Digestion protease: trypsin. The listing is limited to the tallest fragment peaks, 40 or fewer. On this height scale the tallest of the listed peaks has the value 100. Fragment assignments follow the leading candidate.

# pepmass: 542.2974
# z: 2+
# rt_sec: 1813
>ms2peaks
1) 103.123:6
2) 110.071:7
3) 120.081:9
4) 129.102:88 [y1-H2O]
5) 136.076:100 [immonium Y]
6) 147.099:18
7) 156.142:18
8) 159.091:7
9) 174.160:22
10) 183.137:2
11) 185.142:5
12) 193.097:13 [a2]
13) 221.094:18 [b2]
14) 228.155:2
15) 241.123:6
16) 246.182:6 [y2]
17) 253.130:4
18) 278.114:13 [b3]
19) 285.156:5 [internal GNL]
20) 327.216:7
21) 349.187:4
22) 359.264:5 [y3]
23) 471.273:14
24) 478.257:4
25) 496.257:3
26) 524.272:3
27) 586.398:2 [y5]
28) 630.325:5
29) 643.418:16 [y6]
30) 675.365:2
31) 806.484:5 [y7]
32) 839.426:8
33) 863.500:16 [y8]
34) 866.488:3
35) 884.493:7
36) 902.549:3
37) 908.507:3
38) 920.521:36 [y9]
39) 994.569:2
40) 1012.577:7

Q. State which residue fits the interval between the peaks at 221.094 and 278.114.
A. A difference of 57.020 is observed; it matches glycine (G), residue mass 57.021.

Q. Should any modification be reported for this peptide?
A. No, there is none to report.

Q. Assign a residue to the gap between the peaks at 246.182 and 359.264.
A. gap=113.082; residue=leucine or isoleucine (L/I); residue mass=113.084

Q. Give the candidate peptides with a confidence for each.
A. YGGYGNLLVK
Certainty: high

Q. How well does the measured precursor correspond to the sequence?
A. Error in ppm: +3.9 (calculated m/z 542.2953).

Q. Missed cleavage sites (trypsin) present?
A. The peptide contains none.

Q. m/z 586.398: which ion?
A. m/z 586.398 is y5: the last 5 residues (NLLVK), charge 1+.

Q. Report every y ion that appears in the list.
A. y2, y3, y5, y6, y7, y8 and y9.